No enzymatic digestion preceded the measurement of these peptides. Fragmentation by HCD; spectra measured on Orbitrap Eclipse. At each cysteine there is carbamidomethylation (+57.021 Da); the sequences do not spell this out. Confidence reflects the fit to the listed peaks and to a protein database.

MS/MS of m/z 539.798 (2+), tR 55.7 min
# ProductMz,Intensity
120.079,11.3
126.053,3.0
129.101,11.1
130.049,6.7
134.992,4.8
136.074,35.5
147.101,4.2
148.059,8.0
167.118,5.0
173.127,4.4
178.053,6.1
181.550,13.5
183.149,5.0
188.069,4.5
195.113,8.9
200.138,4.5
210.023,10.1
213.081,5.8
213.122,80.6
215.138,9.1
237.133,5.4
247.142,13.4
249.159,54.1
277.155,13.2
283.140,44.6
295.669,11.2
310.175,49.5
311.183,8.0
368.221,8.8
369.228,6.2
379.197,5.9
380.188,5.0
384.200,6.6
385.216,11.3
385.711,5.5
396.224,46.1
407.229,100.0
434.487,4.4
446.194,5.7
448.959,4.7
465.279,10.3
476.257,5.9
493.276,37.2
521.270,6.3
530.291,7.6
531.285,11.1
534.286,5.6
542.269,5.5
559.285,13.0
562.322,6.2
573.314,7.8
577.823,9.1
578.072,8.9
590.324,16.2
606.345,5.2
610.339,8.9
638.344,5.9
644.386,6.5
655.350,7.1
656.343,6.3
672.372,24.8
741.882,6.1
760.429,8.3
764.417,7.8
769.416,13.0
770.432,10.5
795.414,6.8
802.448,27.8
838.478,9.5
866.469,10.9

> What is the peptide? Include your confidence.
YLPGQLPPPP, very high

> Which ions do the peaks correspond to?
imm(Y) (136.07) | y2-H2O (195.11) | y2 (213.12) | a2 (249.16) | b2 (277.16) | internal PGQ (283.14) | y3 (310.18) | internal LPGQ (396.22) | y4 (407.23) | internal PGQLP (493.28) | p-NH3 2+ (531.29) | b5-NH3 (542.27) | b5 (559.29) | internal PGQLPP (590.32) | b6-NH3 (655.35) | b6 (672.37) | b7 (769.42) | y8 (802.45) | a8 (838.48) | b8 (866.47)

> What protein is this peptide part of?
Opiorphin prepropeptide (OPRPN, Q99935), residues 29 to 38.

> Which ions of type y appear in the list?
y2, y3, y4 and y8.

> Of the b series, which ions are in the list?
b2, b5, b6, b7 and b8.

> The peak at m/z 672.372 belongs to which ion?
m/z 672.372, ion b6, the first 6 residues (YLPGQL), charge 1+.